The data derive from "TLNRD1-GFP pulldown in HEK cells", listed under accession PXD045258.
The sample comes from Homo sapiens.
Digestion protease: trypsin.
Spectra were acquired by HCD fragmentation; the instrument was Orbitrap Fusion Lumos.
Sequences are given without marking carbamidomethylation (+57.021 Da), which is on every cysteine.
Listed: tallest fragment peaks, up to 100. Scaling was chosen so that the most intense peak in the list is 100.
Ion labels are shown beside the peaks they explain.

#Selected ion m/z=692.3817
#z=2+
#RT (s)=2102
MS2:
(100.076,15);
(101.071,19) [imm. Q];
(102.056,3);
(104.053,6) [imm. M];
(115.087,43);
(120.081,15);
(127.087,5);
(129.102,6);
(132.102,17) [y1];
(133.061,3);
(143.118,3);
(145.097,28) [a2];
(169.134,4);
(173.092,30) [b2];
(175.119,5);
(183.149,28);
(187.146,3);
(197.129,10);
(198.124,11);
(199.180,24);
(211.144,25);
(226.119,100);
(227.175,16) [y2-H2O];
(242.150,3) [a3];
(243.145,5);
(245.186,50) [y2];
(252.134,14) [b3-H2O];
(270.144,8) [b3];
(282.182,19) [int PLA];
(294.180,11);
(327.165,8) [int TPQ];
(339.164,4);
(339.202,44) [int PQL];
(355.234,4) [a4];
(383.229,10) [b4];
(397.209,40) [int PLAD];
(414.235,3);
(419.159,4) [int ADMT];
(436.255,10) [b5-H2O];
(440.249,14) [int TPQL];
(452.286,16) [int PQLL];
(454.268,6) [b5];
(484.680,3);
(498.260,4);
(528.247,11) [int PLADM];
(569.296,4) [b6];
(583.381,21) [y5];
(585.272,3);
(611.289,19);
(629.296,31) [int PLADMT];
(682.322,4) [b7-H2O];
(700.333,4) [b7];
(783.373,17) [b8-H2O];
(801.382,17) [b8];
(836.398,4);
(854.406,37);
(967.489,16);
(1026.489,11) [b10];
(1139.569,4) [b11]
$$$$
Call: ATPLADMTPQLLL 0.99
Modifications: none; Chemical formula: C62H106N14O19S; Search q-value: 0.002; Source protein: Talin rod domain-containing protein 1 (TLNRD1, Q9H1K6); Organism: Homo sapiens; Precursor neutral mass: 1382.749 Da; Peptide ends: one end was not made by the enzyme; Residues whose order the peaks leave open: A1-T2, P9-Q10